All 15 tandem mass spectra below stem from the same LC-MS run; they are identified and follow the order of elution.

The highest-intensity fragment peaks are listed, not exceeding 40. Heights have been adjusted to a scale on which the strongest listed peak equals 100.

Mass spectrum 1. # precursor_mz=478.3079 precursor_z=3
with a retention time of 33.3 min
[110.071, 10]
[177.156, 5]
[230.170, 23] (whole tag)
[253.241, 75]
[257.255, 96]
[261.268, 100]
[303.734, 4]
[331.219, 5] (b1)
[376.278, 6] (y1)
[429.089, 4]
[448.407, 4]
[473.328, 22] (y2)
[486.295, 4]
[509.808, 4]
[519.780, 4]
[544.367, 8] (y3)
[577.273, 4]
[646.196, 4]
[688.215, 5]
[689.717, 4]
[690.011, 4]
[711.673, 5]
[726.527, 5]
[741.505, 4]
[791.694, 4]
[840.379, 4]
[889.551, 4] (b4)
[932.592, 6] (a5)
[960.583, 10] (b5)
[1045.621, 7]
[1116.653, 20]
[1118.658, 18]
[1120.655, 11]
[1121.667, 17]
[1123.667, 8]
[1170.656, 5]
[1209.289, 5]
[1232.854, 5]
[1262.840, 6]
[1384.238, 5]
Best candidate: (+229.16)-TK(+229.16)NSAPK(+229.16) (fairly confident)
Error: +0.1 ppm | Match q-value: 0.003 | Taxon: Mytilus galloprovincialis

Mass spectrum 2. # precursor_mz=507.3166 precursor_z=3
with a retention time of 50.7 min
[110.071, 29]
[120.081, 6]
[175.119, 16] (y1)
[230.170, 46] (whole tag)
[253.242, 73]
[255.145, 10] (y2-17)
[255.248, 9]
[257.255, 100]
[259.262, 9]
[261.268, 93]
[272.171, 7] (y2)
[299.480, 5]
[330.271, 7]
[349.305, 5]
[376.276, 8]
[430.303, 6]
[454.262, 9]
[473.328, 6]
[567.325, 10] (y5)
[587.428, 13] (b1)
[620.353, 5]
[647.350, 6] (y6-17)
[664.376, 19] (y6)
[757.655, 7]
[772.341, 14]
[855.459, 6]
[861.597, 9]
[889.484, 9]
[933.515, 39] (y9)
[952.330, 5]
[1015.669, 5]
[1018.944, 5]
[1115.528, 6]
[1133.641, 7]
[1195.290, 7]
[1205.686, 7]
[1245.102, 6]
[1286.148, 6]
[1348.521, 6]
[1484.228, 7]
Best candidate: (+229.16)-K(+229.16)PATPPPTPR (confident)
Error: -0.5 ppm | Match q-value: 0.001 | Taxon: Mytilus galloprovincialis

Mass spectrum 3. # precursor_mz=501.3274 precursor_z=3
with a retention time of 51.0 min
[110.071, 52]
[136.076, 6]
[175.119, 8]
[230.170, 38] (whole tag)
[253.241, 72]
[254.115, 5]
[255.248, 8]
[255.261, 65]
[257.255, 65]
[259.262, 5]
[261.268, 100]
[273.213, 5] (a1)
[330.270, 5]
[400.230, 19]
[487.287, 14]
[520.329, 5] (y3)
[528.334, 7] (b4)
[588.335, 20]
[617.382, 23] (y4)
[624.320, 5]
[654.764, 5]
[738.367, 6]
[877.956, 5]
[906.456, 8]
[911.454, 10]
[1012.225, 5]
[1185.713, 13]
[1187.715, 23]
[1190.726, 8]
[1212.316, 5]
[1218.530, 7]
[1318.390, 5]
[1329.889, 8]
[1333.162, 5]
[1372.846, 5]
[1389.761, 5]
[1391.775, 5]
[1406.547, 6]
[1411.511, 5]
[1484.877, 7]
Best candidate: (+229.16)-AAGVK(+229.16)PSGK(+229.16) (fairly confident)
Error: +0.5 ppm | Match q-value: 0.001

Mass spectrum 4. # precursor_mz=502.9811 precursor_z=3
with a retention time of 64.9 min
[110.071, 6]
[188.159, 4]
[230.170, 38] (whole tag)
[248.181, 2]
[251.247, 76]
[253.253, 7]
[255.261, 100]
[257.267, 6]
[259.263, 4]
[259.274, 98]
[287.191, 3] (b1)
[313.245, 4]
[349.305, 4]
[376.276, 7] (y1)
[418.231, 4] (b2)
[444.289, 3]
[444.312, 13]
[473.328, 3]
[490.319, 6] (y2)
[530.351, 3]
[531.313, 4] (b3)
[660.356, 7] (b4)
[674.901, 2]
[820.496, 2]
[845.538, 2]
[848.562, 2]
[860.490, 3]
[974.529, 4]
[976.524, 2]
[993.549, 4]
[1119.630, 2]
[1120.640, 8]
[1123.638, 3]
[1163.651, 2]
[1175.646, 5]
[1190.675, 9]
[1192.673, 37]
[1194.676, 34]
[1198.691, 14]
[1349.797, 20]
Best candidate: (+229.16)-GMIEK(+229.16)NK(+229.16) (fairly confident)
Error: +0.4 ppm | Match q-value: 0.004

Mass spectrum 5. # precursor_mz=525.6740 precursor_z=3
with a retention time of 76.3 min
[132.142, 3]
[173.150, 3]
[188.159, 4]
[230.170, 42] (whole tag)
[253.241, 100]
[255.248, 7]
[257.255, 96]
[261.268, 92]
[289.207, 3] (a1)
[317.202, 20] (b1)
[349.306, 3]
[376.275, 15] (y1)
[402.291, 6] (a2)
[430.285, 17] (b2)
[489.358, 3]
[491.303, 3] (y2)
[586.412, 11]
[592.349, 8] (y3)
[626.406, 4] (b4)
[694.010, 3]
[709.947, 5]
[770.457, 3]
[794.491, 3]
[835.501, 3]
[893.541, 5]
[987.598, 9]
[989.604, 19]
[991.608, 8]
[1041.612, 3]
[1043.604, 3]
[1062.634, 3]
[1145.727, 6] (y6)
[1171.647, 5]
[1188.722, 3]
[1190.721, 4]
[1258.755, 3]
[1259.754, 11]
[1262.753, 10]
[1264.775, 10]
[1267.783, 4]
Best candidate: (+229.16)-SIPVK(+229.16)TDK(+229.16) (fairly confident)
Error: -0.6 ppm | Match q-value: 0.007 | Taxon: Mytilus galloprovincialis

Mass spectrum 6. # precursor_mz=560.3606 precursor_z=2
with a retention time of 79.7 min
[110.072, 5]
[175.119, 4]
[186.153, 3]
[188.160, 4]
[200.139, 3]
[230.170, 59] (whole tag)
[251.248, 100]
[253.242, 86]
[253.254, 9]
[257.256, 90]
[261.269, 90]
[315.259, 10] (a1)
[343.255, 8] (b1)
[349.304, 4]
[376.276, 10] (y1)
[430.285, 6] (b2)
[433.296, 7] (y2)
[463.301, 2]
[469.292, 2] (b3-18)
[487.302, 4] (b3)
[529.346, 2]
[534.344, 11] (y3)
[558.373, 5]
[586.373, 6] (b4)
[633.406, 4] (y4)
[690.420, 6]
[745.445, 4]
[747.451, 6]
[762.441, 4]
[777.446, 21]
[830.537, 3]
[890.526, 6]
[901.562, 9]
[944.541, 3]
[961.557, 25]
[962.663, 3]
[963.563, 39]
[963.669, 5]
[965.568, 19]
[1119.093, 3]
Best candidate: (+229.16)-ISGVTGK(+229.16) (fairly confident)
Error: +0.1 ppm | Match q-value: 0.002 | Taxon: Mytilus galloprovincialis

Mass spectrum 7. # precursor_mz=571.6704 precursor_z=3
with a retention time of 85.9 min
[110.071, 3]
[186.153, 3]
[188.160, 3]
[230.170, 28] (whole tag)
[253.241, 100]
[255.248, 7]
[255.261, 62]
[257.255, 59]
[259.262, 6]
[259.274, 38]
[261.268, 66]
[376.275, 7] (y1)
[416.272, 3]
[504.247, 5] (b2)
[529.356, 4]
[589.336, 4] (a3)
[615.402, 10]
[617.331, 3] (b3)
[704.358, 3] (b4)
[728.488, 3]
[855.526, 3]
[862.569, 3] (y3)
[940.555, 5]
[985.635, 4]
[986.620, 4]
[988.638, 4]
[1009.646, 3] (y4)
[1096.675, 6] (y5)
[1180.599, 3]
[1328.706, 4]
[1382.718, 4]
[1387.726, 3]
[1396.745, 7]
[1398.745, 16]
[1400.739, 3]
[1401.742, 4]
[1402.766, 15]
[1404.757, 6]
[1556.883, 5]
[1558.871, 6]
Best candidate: (+229.16)-C(+57.02)NISFEK(+229.16)K(+229.16) (fairly confident)
Error: -0.3 ppm | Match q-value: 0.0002 | Taxon: Mytilus galloprovincialis

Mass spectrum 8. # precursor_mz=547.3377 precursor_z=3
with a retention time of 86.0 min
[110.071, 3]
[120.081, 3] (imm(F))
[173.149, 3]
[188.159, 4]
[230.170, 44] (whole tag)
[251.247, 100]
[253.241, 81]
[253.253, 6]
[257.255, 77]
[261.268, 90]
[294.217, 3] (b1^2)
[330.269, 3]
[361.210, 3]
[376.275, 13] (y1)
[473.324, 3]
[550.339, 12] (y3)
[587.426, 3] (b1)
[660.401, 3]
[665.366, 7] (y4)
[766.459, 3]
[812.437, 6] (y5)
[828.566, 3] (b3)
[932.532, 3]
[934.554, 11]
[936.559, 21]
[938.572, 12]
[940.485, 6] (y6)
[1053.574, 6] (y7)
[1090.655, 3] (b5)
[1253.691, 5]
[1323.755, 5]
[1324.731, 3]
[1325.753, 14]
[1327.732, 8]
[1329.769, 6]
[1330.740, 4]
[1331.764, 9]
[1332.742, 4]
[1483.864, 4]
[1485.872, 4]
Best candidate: (+229.16)-K(+229.16)LQFDSSK(+229.16) (fairly confident)
Error: -0.0 ppm | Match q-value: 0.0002

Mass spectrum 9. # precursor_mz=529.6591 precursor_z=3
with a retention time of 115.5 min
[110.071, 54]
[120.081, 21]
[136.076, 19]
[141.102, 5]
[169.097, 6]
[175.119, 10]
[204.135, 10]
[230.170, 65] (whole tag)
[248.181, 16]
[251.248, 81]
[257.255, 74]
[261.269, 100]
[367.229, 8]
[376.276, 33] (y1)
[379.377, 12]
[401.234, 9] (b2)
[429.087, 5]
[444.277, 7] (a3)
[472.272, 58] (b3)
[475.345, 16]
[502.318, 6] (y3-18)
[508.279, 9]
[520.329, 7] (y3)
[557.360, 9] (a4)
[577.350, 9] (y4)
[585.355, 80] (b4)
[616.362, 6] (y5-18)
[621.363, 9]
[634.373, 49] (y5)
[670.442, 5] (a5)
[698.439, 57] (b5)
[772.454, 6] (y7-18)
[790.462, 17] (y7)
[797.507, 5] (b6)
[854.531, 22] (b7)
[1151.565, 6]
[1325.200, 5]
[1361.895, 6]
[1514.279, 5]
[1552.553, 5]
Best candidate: (+229.16)-GNALLVGVGGSGK(+229.16) (confident)
Error: -0.2 ppm | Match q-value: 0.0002

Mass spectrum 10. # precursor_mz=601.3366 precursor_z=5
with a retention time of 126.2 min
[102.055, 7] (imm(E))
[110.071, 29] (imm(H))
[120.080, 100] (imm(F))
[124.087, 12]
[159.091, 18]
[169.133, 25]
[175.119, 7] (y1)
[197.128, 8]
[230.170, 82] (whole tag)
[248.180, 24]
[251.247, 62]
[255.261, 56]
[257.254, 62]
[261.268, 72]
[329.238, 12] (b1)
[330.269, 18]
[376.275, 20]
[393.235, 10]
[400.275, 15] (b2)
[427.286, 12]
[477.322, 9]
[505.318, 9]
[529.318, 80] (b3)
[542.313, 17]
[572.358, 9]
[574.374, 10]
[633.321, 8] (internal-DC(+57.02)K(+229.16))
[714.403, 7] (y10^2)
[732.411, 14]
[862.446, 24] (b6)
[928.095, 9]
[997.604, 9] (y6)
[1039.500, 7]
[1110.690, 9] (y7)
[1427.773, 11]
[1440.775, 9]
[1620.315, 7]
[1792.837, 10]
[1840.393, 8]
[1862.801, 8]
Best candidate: (+229.16)-VAEAFDC(+57.02)K(+229.16)PVEGMLSHQLK(+229.16)R (fairly confident)
Error: +0.5 ppm | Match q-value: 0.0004 | Taxon: Mytilus galloprovincialis

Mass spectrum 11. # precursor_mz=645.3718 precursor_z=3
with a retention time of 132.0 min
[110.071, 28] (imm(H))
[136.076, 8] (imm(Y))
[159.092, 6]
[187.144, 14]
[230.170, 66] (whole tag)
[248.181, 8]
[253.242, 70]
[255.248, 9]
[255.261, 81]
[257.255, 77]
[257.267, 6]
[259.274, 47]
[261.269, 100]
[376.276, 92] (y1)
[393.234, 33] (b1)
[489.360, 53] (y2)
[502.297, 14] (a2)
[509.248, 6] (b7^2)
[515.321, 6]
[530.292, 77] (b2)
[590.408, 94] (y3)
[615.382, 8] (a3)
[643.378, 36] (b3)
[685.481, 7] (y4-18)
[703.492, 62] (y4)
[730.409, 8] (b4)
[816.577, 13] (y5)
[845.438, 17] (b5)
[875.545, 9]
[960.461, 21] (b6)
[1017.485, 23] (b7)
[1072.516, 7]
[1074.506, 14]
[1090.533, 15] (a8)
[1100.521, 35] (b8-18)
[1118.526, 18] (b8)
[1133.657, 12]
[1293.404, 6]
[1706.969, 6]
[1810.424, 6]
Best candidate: (+229.16)-YHLSDDGTILTIK(+229.16) (confident)
Error: +0.5 ppm | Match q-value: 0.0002 | Taxon: Mytilus galloprovincialis

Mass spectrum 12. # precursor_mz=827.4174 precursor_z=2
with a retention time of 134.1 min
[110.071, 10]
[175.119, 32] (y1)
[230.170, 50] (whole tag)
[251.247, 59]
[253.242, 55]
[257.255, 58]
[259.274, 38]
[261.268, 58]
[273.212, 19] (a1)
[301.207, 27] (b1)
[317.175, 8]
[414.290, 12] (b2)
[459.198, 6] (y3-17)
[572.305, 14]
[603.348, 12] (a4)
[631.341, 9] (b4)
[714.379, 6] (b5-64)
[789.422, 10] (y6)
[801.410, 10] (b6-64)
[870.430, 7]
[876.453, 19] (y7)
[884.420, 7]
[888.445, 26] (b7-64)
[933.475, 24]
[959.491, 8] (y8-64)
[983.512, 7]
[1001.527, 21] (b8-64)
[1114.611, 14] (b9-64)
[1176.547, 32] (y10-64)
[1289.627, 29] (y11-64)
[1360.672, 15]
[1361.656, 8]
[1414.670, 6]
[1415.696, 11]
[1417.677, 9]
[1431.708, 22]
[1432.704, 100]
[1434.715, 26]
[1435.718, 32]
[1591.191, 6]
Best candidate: (+229.16)-ALGC(+57.02)M(+15.99)SSLIWDR (fairly confident)
Error: -0.9 ppm | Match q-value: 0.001 | Taxon: Mytilus galloprovincialis

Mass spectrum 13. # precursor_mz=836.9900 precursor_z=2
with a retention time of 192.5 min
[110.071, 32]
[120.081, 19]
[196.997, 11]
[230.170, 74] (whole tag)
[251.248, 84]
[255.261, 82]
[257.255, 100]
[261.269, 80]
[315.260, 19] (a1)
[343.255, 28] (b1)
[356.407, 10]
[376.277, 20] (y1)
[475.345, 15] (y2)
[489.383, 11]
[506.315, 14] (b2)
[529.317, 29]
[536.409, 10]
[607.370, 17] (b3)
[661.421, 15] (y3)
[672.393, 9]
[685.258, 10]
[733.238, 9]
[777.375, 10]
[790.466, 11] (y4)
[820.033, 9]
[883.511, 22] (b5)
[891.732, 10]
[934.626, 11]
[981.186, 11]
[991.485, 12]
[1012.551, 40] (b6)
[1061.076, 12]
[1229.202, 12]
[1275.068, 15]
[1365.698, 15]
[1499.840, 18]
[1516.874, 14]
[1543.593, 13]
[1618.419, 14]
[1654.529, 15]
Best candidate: (+229.16)-LYTYLEWVK(+229.16) (confident)
Error: +0.8 ppm | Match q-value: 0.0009 | Taxon: Mytilus galloprovincialis

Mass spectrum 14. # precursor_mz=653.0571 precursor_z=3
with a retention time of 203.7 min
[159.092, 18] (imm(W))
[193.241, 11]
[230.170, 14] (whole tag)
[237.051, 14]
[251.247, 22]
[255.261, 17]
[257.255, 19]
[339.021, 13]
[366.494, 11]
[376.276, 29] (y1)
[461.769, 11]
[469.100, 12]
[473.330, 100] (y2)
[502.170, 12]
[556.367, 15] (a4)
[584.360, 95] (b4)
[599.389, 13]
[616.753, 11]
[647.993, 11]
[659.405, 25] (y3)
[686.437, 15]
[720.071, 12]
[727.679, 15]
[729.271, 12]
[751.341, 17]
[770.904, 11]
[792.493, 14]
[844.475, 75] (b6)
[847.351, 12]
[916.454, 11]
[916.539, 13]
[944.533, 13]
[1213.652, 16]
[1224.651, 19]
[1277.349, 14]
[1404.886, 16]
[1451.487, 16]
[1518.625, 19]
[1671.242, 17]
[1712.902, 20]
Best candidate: (+229.16)-SPGIPYVLEIWPK(+229.16) (fairly confident)
Error: +0.2 ppm | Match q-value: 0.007 | Taxon: Mytilus galloprovincialis

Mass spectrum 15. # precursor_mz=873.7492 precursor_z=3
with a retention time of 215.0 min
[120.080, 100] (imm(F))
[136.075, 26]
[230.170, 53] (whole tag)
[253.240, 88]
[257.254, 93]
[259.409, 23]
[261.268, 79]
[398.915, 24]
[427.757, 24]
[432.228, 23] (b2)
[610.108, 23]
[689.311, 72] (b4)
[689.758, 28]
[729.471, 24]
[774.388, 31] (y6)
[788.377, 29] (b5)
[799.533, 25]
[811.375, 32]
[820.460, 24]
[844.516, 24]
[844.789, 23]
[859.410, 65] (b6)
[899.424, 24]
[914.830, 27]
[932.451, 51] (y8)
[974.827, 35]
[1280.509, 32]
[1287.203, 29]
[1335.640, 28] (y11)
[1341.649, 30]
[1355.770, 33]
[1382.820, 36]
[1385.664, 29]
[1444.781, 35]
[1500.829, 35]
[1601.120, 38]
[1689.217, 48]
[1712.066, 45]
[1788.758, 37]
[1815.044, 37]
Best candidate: (+229.16)-SDPC(+57.02)VAFFMFQQGTWNEIGR (fairly confident)
Error: +0.3 ppm | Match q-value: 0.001 | Taxon: Mytilus galloprovincialis

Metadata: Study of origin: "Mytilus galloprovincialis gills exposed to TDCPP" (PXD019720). The material is from Mytilus galloprovincialis. Experimental condition: run type: fraction series; material: gills; mixed conditions: control, solvent control (acetone) and TDCPP 10 µg/L at 7 and 28 days; extract: high pH reversed-phase peptide fraction; fraction: fraction 7. The proteins had been digested by trypsin. Spectra were acquired on LTQ Orbitrap Elite.